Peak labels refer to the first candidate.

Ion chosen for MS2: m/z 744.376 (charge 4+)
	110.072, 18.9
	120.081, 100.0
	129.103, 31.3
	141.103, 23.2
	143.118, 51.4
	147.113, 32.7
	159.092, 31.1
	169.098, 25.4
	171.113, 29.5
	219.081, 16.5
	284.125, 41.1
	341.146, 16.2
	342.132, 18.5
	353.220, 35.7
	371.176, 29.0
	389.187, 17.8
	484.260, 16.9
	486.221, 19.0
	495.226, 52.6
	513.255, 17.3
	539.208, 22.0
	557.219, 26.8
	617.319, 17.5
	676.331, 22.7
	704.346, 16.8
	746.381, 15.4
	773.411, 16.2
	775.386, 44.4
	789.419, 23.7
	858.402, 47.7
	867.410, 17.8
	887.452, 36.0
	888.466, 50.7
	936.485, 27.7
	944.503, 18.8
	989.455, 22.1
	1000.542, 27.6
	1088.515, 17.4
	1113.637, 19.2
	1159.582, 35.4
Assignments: {"y4": 513.255, "y6 +FI": 773.411, "y7 +N": 887.452, "y8 +L": 1000.542, "y9 +L": 1113.637, "b6": 617.319, "b9 +QED": 989.455, "b9++": 495.226, "b10 +V": 1088.515, "b5-H2O": 486.221, "int PDE": 342.132, "imm H": 110.072, "imm F": 120.081}
Top hit: HTGHAIQEDVPDEFATLLLNFISHNR
Confidence: 0.90
Next best: nothing close
PTMs: none
Molecular formula: C132H200N38O41
Monoisotopic mass: 2973.4733 Da
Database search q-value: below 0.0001
Order not shown by the fragments: H1-I6, Q7-D9, P11-L17, F21-I22, S23-R26

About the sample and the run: Cleaved with trypsin. Tandem mass spectra were obtained by HCD.